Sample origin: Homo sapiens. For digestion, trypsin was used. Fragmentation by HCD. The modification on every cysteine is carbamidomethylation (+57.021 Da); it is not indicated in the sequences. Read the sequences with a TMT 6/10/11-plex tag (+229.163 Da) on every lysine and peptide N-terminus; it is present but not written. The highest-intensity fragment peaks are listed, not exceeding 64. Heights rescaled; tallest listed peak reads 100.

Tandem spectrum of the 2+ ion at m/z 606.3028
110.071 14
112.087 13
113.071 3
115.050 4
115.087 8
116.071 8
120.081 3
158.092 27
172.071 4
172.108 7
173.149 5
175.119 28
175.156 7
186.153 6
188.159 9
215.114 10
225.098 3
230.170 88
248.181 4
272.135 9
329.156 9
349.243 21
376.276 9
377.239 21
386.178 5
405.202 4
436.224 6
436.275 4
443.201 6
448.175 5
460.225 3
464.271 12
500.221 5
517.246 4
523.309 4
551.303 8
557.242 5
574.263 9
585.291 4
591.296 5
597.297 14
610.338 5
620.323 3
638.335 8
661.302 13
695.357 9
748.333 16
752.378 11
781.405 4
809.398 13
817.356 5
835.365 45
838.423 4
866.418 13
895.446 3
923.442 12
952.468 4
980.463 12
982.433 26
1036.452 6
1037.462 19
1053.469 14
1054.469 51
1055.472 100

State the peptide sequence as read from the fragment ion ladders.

A precursor at m/z 606.3028 with charge 2+ means a neutral mass of 1210.591 Da.

y ions, from the C-terminus, starting at water plus a proton (19.018):
y1 175.119: +156.101 = R
y 460.225: +285.106 = unidentified residues
y 517.246: +57.021 = G
y 574.263: +57.017 = G
y 661.302: +87.039 = S
y 748.333: +87.031 = S
y 835.365: +87.032 = S
Gap from the last y ion to MH+: 376.23 = F with the terminal +229.16

b ions read from the N-terminal end; the starting point is a proton (1.007):
b1 377.239: +376.232 = F with the terminal +229.16
b2 464.271: +87.032 = S
b3 551.303: +87.032 = S
b4 638.335: +87.032 = S
b5 695.357: +57.022 = G
b6 752.378: +57.021 = G
b7 809.398: +57.020 = G
b8 866.418: +57.020 = G
b9 923.442: +57.024 = G
b10 980.463: +57.021 = G
Going from the last b ion to the whole peptide (MH+ minus water): 213.12 = a gap (could be G + R, or N + V, in either order)

Between the cleavages of b 980.463 and y 175.119, by the precursor mass: 57.02 = G

The spectrum is assigned to FSSSGGGGGGGR, calculated mass 1210.589 Da.

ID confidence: secure
Assigned peaks:
230.17: intact tag
835.37: y11+
175.12: y1+
158.09: y1-NH3+
377.24: b1+
349.24: a1+
748.33: y10+
597.30: p-H2O++
112.09: Imm-R-NH3
866.42: b8+
809.40: b7+
661.30: y9+
464.27: b2+
923.44: b9+
980.46: b10+
752.38: b6+
215.11: y2-NH3+
695.36: b5+
272.14: y3-NH3+
329.16: y4-NH3+
574.26: y8+
638.34: b4+
551.30: b3+
443.20: y6-NH3+
557.24: y8-NH3+
817.36: y11-H2O+
610.34: a4+
500.22: y7-NH3+
386.18: y5-NH3+
172.07: int GGG
838.42: a8+
436.28: a2+
781.41: a7+
115.05: int GG
517.25: y7+
523.31: a3+
952.47: a10+
460.23: y6+
120.08: Imm-F
620.32: b4-H2O+
895.45: a9+